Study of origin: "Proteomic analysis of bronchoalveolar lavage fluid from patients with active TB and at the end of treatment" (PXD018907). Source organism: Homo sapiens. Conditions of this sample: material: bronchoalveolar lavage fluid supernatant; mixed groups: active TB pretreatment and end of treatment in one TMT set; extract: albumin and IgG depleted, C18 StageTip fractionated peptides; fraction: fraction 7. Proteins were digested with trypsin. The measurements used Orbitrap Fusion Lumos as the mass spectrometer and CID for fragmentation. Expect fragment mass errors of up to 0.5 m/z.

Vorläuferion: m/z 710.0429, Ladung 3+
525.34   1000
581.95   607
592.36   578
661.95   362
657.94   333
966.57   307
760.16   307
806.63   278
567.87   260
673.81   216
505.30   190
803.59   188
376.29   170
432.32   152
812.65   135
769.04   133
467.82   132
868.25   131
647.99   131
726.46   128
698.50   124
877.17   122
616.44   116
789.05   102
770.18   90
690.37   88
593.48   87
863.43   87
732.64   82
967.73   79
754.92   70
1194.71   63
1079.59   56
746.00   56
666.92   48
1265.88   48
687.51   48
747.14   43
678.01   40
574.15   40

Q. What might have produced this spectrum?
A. (tmt)-TFTFHADIC(cam)TLSEK(tmt), almost certain

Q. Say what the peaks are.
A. 376.29 [y1], 505.30 [y2], 592.36 [y3], 806.63 [y5], 966.57 [y6], 1079.59 [y7], 1194.71 [y8], 1265.88 [y9], 726.46 [b4], 863.43 [b5], 432.32 [b5(2+)], 467.82 [b6(2+)], 525.34 [b7(2+)], 581.95 [b8(2+)], 661.95 [b9(2+)], 769.04 [b11(2+)], 812.65 [b12(2+)], 877.17 [b13(2+)], 687.51 [y4-18], 760.16 [b11-18(2+)], 803.59 [b12-18(2+)], 868.25 [b13-18(2+)], 698.50 [a4], 593.48 [y3 13C], 967.73 [y6 13C]

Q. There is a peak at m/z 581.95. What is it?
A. Assignment for m/z 581.95: b8(2+), i.e. the first 8 residues (TFTFHADI), charge 2+.

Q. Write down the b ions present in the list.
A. b4, b5, b6, b7, b8, b9, b11, b12 and b13.

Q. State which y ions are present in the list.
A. y1, y2, y3, y5, y6, y7, y8 and y9.